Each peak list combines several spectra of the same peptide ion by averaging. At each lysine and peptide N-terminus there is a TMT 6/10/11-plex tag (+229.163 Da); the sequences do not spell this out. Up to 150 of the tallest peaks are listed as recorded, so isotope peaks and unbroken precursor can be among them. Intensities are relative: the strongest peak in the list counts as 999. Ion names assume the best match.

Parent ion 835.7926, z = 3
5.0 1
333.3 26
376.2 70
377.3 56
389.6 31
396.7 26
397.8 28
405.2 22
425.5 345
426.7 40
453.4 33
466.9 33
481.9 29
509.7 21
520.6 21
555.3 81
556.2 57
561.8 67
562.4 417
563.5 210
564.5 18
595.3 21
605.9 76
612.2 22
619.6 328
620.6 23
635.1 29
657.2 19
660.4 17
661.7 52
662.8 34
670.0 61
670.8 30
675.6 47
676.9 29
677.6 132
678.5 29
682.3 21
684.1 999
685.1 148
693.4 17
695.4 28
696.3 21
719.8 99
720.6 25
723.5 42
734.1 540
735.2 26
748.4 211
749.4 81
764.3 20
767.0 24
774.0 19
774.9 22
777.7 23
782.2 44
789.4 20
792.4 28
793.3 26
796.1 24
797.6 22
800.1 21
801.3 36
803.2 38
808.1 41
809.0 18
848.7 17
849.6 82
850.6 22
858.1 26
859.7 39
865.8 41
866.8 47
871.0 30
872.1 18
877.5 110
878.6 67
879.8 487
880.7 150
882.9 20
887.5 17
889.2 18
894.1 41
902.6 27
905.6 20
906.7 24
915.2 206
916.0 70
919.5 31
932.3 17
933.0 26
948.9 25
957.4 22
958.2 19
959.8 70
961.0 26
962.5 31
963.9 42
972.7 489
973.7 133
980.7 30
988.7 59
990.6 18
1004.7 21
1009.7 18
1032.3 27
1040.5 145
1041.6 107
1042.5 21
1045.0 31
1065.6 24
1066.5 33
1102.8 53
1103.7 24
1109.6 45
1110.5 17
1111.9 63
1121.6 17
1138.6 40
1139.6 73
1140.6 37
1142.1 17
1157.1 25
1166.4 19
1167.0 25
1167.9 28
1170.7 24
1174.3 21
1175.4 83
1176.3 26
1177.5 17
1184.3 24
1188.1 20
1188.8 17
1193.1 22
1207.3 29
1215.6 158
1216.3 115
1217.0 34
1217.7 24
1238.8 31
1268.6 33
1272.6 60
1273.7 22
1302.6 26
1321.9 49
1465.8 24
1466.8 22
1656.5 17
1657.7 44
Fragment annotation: 376.2 is y1, 425.5 is b3(2+), 555.3 is b5(2+), 562.4 is y2, 619.6 is b6(2+), 677.6 is y3, 678.5 is y3 13C, 684.1 is b7(2+), 748.4 is y4, 749.4 is y4 13C, 849.6 is b3, 850.6 is b3 13C, 877.5 is y5, 878.6 is y5 13C, 879.8 is b10(2+), 915.2 is b11(2+), 972.7 is b12(2+), 1040.5 is y6, 1041.6 is y6 13C, 1139.6 is y7, 1140.6 is y7 13C, 1268.6 is y8, 1465.8 is b8, 1466.8 is b8 13C
Possible sequences:
#1 FKDIFQEVYEADWK [almost certain, 99%]
Modifications: only the fixed ones
Explained intensity: 47%
Bonds covered: 10 of 13

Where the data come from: The sample originates from Zea mays. Fragmentation: CID. Fragment m/z values are accurate only to about 0.5.